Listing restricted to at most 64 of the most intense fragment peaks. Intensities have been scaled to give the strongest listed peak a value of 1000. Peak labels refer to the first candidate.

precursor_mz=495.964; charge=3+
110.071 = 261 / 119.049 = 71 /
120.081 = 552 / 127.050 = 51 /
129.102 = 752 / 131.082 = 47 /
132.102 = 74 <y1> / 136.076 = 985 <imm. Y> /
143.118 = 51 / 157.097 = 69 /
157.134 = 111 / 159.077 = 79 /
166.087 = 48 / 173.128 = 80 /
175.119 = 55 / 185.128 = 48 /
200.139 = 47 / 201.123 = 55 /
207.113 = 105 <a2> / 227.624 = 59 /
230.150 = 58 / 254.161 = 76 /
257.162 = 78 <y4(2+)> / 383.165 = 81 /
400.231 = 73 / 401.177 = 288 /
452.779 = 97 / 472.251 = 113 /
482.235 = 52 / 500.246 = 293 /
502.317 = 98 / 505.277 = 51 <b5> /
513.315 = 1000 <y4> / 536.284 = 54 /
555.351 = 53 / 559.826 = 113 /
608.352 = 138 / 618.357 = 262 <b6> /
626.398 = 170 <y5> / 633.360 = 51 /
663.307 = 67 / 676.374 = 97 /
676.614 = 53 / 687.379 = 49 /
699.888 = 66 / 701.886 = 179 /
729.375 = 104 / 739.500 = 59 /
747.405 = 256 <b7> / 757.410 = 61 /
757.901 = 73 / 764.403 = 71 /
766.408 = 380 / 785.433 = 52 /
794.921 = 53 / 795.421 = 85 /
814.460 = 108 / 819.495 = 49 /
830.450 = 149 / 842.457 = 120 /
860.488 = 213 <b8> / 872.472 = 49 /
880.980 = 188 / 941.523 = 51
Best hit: AYAKALEIIPRQL, probability 0.99
Mods: none | Monoisotopic mass: 1484.8715 Da | Explained intensity: 34% | Species: Homo sapiens | Measured neutral mass: 1484.870 Da | Order not fixed by the main ion series: A1-A5, P10-Q12

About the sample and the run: The study's record names Escherichia coli and Homo sapiens. The sample: strain: A549; material: cells. No protease step here; the peptides were measured undigested. Mass spectrometer: Orbitrap Exploris 480. Fragmentation method: HCD.